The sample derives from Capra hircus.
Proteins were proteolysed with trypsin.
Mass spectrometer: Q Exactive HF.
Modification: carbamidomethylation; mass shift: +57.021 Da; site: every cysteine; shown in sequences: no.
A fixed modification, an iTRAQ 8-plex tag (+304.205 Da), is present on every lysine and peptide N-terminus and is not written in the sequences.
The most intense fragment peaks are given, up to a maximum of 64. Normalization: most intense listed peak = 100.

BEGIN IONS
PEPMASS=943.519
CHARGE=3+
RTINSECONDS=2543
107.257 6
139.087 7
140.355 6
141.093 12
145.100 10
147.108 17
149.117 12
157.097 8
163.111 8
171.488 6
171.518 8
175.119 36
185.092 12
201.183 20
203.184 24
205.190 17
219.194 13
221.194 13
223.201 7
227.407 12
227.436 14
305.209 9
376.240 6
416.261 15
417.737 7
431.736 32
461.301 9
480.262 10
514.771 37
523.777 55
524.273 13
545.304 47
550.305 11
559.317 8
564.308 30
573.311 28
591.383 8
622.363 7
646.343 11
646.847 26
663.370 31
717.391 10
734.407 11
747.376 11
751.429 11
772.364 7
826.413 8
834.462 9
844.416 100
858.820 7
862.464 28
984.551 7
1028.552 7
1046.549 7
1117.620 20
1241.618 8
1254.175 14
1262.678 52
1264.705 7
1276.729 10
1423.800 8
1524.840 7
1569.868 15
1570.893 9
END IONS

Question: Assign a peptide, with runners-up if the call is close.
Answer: RSDAQPSVFLFKPSDEQLR
P(correct): 99%

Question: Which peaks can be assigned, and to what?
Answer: 157.097 int(PS-CO) | 175.119 y1 | 185.092 int(PS) | 305.209 whole tag | 416.261 y3 | 431.736 b5(2+) | 480.262 b6(2+) | 514.771 b7-H2O(2+) | 523.777 b7(2+) | 545.304 y4 | 564.308 b8-H2O(2+) | 573.311 b8(2+) | 646.343 b3-NH3 | 646.847 b9(2+) | 663.370 b3 | 717.391 b4-NH3 | 734.407 b4 | 826.413 y7-H2O | 844.416 y7 | 862.464 b5 | 984.551 b12-NH3(2+) | 1028.552 b7-H2O | 1046.549 b7 | 1262.678 b17-NH3(2+) | 1276.729 y8 | 1423.800 y9

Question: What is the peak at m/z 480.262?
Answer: That peak, m/z 480.262, is b6(2+): the first 6 residues (RSDAQP), charge 2+.

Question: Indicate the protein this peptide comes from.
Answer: Ig-like domain-containing protein (A0A8C2NQS3), residues 117 to 135.

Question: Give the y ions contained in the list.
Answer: y1, y3, y4, y7, y8 and y9.

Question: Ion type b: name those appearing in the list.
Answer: b3, b4, b5, b6, b7, b8 and b9.